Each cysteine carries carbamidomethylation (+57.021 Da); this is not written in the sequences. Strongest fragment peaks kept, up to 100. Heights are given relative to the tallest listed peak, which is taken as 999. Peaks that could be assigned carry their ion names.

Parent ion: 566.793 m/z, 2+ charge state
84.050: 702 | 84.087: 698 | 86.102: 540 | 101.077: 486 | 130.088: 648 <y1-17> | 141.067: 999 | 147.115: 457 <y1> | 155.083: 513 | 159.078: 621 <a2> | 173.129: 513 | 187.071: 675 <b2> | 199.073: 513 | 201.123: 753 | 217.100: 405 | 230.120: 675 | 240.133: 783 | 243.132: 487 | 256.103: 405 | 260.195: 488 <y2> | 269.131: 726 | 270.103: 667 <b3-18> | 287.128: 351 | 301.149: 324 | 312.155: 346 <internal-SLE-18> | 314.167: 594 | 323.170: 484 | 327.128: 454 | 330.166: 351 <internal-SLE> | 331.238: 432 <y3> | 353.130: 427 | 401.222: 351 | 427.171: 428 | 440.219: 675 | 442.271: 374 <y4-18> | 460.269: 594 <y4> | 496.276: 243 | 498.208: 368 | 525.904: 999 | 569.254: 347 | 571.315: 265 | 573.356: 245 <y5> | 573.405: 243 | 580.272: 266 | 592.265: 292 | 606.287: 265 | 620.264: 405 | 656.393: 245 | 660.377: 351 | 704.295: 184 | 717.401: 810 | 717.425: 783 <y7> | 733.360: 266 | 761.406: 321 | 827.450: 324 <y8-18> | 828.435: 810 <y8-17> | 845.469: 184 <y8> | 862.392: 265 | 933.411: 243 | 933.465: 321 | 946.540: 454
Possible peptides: {"ADTQGSLEAIK": 0.99}
PTMs: none
Chemical formula: C47H81N13O19
Share of listed intensity explained: 28%

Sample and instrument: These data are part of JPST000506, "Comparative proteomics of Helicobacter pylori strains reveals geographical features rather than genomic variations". The sample: organism: Helicobacter pylori. The peptides come from proteins digested with trypsin.